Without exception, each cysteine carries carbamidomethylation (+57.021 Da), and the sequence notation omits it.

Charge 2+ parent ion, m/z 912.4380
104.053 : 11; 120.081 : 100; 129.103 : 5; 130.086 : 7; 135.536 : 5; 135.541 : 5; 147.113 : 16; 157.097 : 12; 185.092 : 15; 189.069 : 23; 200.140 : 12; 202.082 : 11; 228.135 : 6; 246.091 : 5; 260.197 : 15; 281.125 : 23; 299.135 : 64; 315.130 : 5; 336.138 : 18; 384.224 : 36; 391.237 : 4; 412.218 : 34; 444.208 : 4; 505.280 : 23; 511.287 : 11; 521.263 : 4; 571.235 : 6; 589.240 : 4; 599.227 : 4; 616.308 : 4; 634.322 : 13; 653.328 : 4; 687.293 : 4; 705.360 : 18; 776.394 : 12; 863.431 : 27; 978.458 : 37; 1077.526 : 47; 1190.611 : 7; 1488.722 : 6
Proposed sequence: MGFPSNIVDSAAENMIK
Match confidence: 99%
Modifications: none | Formula: C78H126N20O26S2 | Calculated monoisotopic mass: 1822.8594 Da | Error: +1.1 ppm | Intensity explained: 89% | Backbone bonds with an ion: 13 of 16 | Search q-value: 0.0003 | Protein match: Succinate--CoA ligase [ADP-forming] subunit beta, mitochondrial (Sucla2, Q9Z2I9)
Assignments: imm M = 104.053, imm F = 120.081, y1-H2O+ = 129.103, y1-NH3+ = 130.086, y1+ = 147.113, internal-PS-CO = 157.097, internal-PS = 185.092, b2+ = 189.069, internal-NI-CO = 200.140, internal-SN = 202.082, internal-NI = 228.135, internal-NM = 246.091, y2+ = 260.197, internal-PSN-H2O = 281.125, internal-PSN = 299.135, internal-AEN = 315.130, b3+ = 336.138, y3+ = 391.237, internal-PSNI = 412.218, y4+ = 505.280, internal-PSNIV = 511.287, y5-H2O+ = 616.308, y5+ = 634.322, y6+ = 705.360, y7+ = 776.394, y8+ = 863.431, y9+ = 978.458, y10+ = 1077.526, y11+ = 1190.611, y14+ = 1488.722

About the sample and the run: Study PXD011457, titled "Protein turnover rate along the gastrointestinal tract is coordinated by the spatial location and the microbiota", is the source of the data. The sample was taken from Mus musculus. Sample conditions: fraction: SAX fraction pH 3. The proteins underwent trypsin digestion. Precursors were fragmented using HCD.